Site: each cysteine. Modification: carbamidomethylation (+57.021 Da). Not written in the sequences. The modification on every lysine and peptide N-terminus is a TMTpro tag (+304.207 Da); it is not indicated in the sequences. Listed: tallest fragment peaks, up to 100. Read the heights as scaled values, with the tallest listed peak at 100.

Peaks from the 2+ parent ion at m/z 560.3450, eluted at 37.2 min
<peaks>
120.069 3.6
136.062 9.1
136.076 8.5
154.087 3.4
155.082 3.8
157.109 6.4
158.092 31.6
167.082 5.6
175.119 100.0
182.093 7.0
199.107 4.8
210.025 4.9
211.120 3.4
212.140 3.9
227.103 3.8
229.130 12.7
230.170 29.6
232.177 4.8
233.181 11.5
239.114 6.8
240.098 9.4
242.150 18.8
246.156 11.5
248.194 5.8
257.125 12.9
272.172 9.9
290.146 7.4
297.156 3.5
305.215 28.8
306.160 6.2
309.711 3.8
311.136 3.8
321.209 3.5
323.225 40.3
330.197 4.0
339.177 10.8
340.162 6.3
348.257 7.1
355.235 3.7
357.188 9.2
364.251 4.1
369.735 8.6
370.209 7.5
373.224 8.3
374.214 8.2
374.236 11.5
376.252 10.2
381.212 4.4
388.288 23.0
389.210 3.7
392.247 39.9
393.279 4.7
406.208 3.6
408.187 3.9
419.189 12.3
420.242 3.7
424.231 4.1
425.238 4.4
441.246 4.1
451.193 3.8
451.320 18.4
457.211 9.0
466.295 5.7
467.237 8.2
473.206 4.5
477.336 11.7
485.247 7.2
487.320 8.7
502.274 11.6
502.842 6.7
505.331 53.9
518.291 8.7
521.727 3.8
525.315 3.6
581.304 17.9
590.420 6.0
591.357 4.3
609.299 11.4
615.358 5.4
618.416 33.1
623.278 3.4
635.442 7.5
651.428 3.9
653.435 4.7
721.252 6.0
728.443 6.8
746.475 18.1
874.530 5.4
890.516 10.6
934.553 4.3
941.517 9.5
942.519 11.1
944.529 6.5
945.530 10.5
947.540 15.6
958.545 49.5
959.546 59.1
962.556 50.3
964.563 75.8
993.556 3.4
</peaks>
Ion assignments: [(175.119, "y_1"), (246.156, "y_2"), (374.214, "y_3"), (502.274, "y_4"), (615.358, "y_5"), (728.443, "y_6"), (392.247, "b_1"), (505.331, "b_2"), (618.416, "b_3"), (746.475, "b_4"), (874.530, "b_5"), (157.109, "y_1-H2O"), (158.092, "y_1-NH3"), (229.130, "y_2-NH3"), (357.188, "y_3-NH3"), (485.247, "y_4-NH3"), (487.320, "b_2-H2O"), (364.251, "a_1"), (477.336, "a_2"), (590.420, "a_3"), (355.235, "internal ILQ"), (370.209, "internal LQQ"), (441.246, "internal LQQA"), (305.215, "whole tag")]
Assignment: SILQQAR [firm]
Mods: only the fixed ones
Monoisotopic mass: 1118.6732 Da
Error: +2.0 ppm
Matched intensity: 35%
Backbone bonds with an ion: 6 of 6
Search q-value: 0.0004
Protein: Homeobox protein cut-like 1 (Cux1, P53564)
Organism: Mus musculus
Stretches of unproven order: none

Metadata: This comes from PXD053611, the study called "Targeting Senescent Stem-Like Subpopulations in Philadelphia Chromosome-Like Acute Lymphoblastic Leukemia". The biological source of the sample is Mus musculus. Recorded for this sample: run type: fraction series; material: leukemia cells from xenograft; health: CRLF2-rearranged Ph-like B-cell acute lymphoblastic leukemia; treatment: ruxolitinib in vivo; extract: TiO2 phosphopeptide enrichment; mixed channels: ruxolitinib 0, 3, 7, 28, 56 days in two xenograft models; fraction: 13. Digestion was done with trypsin. Instrument: Q Exactive HF; fragmentation: HCD.